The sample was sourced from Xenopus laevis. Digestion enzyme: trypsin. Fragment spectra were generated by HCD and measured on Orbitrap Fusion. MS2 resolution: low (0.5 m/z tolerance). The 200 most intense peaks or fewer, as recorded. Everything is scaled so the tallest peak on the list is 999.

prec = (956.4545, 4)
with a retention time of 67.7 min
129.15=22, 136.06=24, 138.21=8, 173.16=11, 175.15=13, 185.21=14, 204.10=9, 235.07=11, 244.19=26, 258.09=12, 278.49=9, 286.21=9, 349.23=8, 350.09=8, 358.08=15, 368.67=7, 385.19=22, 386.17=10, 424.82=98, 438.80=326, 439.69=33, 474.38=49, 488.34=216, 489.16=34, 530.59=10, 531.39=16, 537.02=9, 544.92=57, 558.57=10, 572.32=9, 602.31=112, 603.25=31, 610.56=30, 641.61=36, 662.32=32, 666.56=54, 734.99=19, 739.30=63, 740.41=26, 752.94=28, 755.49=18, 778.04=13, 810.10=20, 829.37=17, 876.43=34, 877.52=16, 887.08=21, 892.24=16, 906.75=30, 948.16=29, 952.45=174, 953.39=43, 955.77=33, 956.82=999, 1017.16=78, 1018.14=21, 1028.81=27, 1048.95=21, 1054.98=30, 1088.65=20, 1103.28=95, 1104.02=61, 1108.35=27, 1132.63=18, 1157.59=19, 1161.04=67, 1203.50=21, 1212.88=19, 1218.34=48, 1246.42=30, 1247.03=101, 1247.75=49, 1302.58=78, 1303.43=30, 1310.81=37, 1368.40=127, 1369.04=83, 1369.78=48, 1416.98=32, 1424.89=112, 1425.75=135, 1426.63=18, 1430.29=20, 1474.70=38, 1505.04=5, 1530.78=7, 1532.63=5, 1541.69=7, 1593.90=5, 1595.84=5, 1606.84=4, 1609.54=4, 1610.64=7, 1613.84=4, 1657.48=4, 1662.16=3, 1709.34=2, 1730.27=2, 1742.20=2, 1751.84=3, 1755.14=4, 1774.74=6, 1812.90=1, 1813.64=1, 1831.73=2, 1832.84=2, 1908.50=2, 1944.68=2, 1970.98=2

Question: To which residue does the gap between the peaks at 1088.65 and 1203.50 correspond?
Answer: The interval measures 114.85 and matches aspartate (D), residue mass 115.03.

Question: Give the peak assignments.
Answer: 438.80 b7²⁺, 488.34 b8²⁺, 1368.40 y23²⁺, 602.31 b10²⁺, 1424.89 y24²⁺, 1247.03 y21²⁺, 1103.28 y18²⁺, 1369.04 b24-H2O²⁺, 1017.16 y16²⁺, 1161.04 y19²⁺, 739.30 b6, 544.92 b9²⁺, 666.56 b11²⁺, 1218.34 y20²⁺, 1310.81 y22²⁺, 641.61 y10²⁺, 876.43 b7, 662.32 y5, 610.56 b5, 1028.81 y26³⁺, 740.41 b6 isotope, 136.06 immonium Y, 129.15 a1, 1203.50 b10, 1088.65 b9, 1157.59 b20²⁺, 755.49 y12²⁺, 877.52 b7 isotope, 531.39 y4-H2O, 175.15 y1, 286.21 y2-NH3

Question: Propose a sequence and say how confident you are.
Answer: RVEPQEHVIDQGDDGDNFYVIDRGQYDIFVQR, 0.99

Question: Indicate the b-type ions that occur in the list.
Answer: b5, b6, b7, b8, b9, b10, b11 and b20.